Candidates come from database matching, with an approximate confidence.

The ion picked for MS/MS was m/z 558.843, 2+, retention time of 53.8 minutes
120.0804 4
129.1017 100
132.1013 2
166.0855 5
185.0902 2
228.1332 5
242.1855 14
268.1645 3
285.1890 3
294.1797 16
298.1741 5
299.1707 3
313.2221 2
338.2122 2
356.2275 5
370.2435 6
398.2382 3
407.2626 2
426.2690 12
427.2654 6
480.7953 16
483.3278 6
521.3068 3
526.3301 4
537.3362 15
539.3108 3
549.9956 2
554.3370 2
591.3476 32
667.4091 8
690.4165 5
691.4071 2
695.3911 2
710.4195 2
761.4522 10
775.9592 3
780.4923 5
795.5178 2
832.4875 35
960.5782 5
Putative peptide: [Carbamyl]-IKAAVPSIKF
Match confidence: firm
Elemental formula: C53H89N13O13
Bond coverage: 8 of 9
Protein: Phosphoglycerate kinase 1 (PGK1, P00558)
Order taken from the database: P6-S7
Marked peaks: 120.0804 Imm-F; 129.1017 a1; 166.0855 y1; 185.0902 PS internal; 242.1855 IK internal; 268.1645 b2-NH3; 285.1890 b2; 294.1797 y2; 298.1741 PSI internal; 356.2275 b3; 370.2435 KAAV internal; 407.2626 y3; 426.2690 PSIK internal; 427.2654 b4; 480.7953 y9^2+; 526.3301 b5; 591.3476 y5; 690.4165 y6; 710.4195 b7; 761.4522 y7; 832.4875 y8; 960.5782 y9

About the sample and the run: Taxon: Homo sapiens. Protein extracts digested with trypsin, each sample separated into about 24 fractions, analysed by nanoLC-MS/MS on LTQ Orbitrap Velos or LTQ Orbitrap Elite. Tandem mass spectra were obtained by HCD.